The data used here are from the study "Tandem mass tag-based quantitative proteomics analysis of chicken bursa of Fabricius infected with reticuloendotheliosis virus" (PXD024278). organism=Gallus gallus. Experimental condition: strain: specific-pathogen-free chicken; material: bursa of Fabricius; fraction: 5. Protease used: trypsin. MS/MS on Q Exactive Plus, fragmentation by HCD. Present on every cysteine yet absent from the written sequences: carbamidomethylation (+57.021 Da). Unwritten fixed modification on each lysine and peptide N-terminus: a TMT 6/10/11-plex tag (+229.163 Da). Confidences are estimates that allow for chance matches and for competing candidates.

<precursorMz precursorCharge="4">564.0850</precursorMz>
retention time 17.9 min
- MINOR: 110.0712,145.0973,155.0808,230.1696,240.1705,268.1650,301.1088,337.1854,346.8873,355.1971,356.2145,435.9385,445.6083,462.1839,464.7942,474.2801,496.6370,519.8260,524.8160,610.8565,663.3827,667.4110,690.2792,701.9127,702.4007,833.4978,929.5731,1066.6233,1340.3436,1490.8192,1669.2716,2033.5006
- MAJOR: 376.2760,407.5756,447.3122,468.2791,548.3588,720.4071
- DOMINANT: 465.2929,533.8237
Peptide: IKNDHPGLSIGDTAK
Est. probability: 99%
Chemical formula: C91[13C]12H172N23[15N]3O29
Error: +0.5 ppm
Observed mass: 2252.311 Da
Residues the ladder does not order: I1-D4, P6-G7
Identified fragments:
- 110.0712: Imm-H
- 155.0808: int. PG
- 230.1696: cleaved tag
- 268.1650: int. PGL
- 355.1971: int. PGLS
- 356.2145: b5^3+
- 376.2760: y1
- 407.5756: b7^3+
- 447.3122: y2
- 465.2929: b4^2+
- 468.2791: int. PGLSI
- 474.2801: b9^3+
- 524.8160: b5-H2O^2+
- 533.8237: b5^2+
- 548.3588: y3
- 610.8565: b7^2+
- 663.3827: y4
- 667.4110: b8^2+
- 701.9127: b9-H2O^2+
- 702.4007: y5-H2O
- 720.4071: y5
- 833.4978: y6
- 929.5731: b4
- 1066.6233: b5